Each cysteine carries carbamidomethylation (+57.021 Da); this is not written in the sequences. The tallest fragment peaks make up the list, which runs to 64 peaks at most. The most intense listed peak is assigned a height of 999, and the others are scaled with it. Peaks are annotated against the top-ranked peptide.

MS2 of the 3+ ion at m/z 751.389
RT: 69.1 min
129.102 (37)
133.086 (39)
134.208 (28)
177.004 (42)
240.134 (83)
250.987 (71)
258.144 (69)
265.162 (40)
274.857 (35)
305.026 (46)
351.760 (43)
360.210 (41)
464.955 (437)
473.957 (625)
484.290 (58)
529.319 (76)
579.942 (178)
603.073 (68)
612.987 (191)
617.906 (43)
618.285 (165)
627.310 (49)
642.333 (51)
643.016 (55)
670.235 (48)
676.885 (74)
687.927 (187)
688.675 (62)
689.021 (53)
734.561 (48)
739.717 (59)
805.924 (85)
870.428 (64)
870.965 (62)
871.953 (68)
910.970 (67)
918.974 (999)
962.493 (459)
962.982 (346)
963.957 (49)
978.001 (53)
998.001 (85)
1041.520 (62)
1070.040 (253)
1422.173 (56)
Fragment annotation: 529.319 (y4+) | 265.162 (y4++) | 484.290 (y8++) | 676.885 (y11++ +QEK) | 805.924 (y13++ +EE) | 918.974 (y15++ +PE) | 962.493 (y16++ +S) | 998.001 (y17++ +A) | 1041.520 (y18++ +S) | 1070.040 (y19++ +G) | 258.144 (b3+ +LGS) | 627.310 (y5-NH3+) | 240.134 (b3-H2O+)
Suggested sequence: LGSASPEEEQEKPILDRPTR
Certainty: high, 90%
Not ruled out: none in contention
Mods: none
Share of listed intensity explained: 41%
Bonds covered: 9 of 19
Protein: SUZ RNA-binding domain-containing (SZRD1, Q7Z422)
Precursor neutral mass: 2251.145 Da

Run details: The sample derives from Homo sapiens. Peptides were fragmented with HCD.